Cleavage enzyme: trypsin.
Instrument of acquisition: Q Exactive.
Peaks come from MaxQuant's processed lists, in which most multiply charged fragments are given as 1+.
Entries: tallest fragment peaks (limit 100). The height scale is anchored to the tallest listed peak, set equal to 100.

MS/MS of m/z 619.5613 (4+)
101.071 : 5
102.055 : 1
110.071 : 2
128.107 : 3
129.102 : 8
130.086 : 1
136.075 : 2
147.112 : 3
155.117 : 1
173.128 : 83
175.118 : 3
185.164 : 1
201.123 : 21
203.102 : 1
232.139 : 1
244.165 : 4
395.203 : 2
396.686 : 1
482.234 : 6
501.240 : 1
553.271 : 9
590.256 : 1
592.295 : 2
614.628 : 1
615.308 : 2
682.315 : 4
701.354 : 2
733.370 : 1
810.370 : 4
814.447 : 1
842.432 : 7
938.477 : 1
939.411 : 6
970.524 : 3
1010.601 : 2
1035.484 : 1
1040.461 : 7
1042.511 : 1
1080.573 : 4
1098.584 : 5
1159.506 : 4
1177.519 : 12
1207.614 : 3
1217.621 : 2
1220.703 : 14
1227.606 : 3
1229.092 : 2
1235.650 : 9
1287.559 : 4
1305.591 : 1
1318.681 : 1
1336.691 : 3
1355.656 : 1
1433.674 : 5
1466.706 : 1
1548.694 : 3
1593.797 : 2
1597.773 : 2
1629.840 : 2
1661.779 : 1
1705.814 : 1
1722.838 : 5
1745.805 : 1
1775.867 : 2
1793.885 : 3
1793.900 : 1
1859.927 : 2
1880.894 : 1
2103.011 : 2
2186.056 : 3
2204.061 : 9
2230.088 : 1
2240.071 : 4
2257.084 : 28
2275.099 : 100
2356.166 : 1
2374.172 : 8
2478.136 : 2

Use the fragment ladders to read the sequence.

The 4+ precursor at m/z 619.5613 corresponds to a neutral mass of 2474.216 Da.

The y ladder begins at 19.018 (water plus a proton) and is read from the C-terminus:
y1 175.118: +156.100 = R
y2 232.139: +57.021 = G
y3 395.203: +163.064 = Y
y4 482.234: +87.031 = S
y5 553.271: +71.037 = A
y6 682.315: +129.044 = E
y7 810.370: +128.055 = Q
y8 939.411: +129.041 = E
y9 1040.461: +101.050 = T
y10 1177.519: +137.058 = H
y12 1433.674: +256.155 = a mass that would fit K + Q
y13 1548.694: +115.020 = D
y14 1661.779: +113.085 = L/I
y? 2103.011: +441.232 = a gap, left open
y? 2204.061: +101.050 = T
y? 2275.099: +71.038 = A
y? 2374.172: +99.073 = V
Step from the last y ion to MH+: 101.05 = T

b-ion series, N-terminus onward, starting at 1.007 (a proton):
b2 201.123: +200.116 = a mass that would fit L/I + S, or T + V
b? 701.354: +500.231 = a gap, left open
b? 814.447: +113.093 = L/I
b? 1793.900: +979.453 = a gap, left open

Across the two ladders, b 701.354 to the complement of y 2103.011: 328.13 = a gap, left open

Result: TVAT[gap 328.13]LLD[gap 256.155]HTEQEASYGR, incomplete where a mass is shown. I and L are not distinguished.

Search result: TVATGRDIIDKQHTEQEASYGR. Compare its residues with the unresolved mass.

- GRD: calculated 328.150, observed 328.13
- KQ: calculated 256.154, observed 256.155
Its calculated mass is 2474.215 Da, and the precursor gives 2474.216.

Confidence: firm, 99%
Assigned peaks: 2275.099: y(20), 173.128: a(2), 2257.084: y(20)-H2O, 201.123: b(2), 1177.519: y(10), 2204.061: y(19), 553.271: y(5), 2374.172: y(21), 1040.461: y(9), 482.234: y(4), 939.411: y(8), 1433.674: y(12), 101.071: imm. Q, 1287.559: y(11)-H2O, 810.370: y(7), 1159.506: y(10)-H2O, 244.165: a(3), 682.315: y(6), 175.118: y(1), 1548.694: y(13), 2186.056: y(19)-H2O, 110.071: imm. H, 2103.011: y(18), 395.203: y(3), 136.075: imm. Y, 701.354: b(7), 615.308: prec-NH3^4, 592.295: y(15)^3, 1661.779: y(14), 232.139: y(2), 1793.900: b(16), 102.055: imm. E, 814.447: b(8), 2356.166: y(21)-H2O, 396.686: y(7)-H2O^2